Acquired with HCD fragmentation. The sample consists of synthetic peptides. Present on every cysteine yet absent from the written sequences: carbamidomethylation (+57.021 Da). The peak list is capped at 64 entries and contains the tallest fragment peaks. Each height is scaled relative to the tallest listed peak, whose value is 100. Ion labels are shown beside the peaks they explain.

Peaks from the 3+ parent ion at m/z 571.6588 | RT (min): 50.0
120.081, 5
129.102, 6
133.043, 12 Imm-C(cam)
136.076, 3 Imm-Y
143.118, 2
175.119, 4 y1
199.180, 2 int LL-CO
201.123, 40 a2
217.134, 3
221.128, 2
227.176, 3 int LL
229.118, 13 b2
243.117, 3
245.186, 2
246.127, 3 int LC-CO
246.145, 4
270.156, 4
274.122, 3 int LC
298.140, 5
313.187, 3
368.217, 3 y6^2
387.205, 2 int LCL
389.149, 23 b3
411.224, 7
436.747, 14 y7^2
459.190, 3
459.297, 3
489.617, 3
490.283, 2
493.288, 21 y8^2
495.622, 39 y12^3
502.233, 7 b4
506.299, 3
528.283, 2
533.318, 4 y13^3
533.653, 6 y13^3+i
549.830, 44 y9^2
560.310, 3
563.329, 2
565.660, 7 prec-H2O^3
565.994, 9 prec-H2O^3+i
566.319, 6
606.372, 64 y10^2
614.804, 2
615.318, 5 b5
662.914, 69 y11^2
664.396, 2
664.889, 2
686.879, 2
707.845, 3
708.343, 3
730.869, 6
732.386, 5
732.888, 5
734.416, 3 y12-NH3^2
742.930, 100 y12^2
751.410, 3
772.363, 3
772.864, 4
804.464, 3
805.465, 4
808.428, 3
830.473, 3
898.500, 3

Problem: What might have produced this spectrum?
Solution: DLCLLLLHAYRGLR (prob. 0.99)